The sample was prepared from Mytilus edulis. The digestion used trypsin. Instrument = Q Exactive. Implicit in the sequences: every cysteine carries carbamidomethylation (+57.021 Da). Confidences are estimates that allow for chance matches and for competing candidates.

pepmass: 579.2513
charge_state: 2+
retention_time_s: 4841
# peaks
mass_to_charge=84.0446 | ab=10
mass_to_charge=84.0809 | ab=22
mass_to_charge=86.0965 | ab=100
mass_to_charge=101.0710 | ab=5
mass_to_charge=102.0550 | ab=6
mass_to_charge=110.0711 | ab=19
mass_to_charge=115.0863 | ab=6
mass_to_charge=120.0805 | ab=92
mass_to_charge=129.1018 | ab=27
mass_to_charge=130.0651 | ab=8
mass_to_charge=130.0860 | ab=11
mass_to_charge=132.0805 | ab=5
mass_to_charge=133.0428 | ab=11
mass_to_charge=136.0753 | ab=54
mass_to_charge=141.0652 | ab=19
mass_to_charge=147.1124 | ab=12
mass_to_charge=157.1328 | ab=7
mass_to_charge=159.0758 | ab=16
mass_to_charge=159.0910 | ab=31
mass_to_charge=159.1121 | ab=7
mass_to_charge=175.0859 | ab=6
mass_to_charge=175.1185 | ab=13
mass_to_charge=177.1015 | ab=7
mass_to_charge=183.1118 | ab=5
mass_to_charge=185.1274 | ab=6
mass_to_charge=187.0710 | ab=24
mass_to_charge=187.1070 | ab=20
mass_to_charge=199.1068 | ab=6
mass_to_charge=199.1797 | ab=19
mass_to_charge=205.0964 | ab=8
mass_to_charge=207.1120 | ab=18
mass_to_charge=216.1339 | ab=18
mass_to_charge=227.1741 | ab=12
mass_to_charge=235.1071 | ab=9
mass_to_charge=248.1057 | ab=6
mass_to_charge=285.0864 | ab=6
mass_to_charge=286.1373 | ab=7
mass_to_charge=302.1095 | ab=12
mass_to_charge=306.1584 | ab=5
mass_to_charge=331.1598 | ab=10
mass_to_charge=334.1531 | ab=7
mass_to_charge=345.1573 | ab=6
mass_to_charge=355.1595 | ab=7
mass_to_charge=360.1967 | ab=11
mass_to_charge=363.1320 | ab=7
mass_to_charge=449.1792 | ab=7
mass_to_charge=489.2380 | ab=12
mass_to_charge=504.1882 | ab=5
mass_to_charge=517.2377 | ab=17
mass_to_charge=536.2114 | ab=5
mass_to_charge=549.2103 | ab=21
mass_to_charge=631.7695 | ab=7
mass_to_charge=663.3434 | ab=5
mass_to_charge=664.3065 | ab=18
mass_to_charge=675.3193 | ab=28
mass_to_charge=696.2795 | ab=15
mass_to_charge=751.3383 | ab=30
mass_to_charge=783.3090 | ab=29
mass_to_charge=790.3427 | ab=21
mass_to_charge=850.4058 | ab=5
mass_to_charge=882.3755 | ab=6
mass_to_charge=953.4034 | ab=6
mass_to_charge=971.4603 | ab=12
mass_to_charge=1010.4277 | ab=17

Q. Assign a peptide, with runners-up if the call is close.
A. FGYDWEANR
How sure: 99%
Other candidates: none close

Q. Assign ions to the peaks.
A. 84.0446 -> immonium E-H2O, 102.0550 -> immonium E, 120.0805 -> immonium F, 136.0753 -> immonium Y, 159.0910 -> immonium W, 175.1185 -> y1, 177.1015 -> a2, 205.0964 -> b2, 360.1967 -> y3, 489.2380 -> y4, 675.3193 -> y5, 790.3427 -> y6, 953.4034 -> y7, 1010.4277 -> y8